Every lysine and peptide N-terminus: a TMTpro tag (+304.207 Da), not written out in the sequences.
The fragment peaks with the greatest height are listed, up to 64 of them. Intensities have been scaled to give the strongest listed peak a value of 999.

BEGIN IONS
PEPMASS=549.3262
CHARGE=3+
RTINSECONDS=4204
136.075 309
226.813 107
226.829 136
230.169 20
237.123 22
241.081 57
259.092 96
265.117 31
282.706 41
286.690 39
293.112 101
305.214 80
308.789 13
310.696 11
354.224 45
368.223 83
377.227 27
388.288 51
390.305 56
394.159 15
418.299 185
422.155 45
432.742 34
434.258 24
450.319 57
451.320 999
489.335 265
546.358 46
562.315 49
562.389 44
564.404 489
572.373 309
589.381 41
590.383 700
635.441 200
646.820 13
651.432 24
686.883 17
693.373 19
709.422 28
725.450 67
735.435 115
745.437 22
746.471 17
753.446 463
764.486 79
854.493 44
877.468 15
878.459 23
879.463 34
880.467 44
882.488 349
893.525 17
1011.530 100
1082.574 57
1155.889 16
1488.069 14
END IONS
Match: IATYEEALK
Confidence: very strong
Modifications: only the fixed ones | Theoretical neutral mass: 1644.9584 Da | Error: -1.0 ppm | Explained intensity: 84% | Cleavages seen: 8 of 8 | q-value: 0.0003 | Source protein: S1 motif domain-containing protein (Bd0954, Q6MPA5) | Position in protein: 158-166 | Protein's organism: Bdellovibrio bacteriovorus
Labelled peaks:
136.075: imm Y
237.123: int. TY-CO
241.081: int. EE-H2O
259.092: int. EE
265.117: int. TY
282.706: y2^2
293.112: int. YE
305.214: intact tag
390.305: a1
394.159: int. TYE
418.299: b1
422.155: int. YEE
451.320: y1
489.335: b2
562.389: a3
564.404: y2
572.373: b3-H2O
590.383: b3
635.441: y3
725.450: a4
735.435: b4-H2O
746.471: y4-H2O
753.446: b4
764.486: y4
854.493: a5
882.488: b5
893.525: y5
1011.530: b6
1082.574: b7

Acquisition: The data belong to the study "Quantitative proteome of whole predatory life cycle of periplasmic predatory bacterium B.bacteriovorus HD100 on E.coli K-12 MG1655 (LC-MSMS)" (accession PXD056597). Sample from Bdellovibrio bacteriovorus HD100. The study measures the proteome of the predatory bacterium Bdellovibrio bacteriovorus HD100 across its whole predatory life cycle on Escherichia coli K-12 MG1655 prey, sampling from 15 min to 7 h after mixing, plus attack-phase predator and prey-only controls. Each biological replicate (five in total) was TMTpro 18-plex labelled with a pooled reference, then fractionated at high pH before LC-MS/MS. The sample: strain: HD100 and K-12 MG1655; material: cell pellet; genotype: wild type; medium: Ca/HEPES buffer. Protein digestion was performed with trypsin. The mass spectrometer used for acquisition was Orbitrap Fusion Lumos.